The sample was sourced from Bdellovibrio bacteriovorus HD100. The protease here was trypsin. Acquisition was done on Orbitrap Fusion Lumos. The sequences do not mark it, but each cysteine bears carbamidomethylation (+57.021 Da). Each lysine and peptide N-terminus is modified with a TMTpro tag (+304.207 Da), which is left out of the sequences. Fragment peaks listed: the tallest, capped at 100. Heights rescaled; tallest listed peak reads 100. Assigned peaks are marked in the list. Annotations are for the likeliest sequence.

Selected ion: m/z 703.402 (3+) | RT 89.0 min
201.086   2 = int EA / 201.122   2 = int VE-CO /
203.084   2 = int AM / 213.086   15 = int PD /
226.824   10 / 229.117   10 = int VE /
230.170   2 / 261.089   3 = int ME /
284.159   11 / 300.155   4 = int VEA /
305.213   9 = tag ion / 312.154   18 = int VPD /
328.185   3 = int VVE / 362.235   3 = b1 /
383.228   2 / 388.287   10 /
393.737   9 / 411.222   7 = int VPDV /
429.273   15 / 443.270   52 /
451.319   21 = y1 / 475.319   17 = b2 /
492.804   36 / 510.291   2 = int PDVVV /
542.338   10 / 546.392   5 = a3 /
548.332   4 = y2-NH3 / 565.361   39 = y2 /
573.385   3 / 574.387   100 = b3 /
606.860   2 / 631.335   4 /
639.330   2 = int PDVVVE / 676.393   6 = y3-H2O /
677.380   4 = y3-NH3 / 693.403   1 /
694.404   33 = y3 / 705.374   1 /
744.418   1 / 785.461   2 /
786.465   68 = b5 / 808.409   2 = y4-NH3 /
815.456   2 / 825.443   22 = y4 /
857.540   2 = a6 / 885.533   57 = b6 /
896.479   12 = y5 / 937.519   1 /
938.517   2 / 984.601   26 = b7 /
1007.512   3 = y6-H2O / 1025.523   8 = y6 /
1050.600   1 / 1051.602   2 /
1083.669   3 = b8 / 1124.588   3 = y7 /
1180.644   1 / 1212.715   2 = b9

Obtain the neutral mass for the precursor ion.
Take the m/z, subtract 1.00728, multiply what remains by 3, and you get 2107.184 Da.

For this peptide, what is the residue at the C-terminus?
K, lysine.

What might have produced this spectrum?
GLVPDVVVEAMENK
Conf.: very high, 99%

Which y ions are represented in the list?
y1, y2, y3, y4, y5, y6 and y7.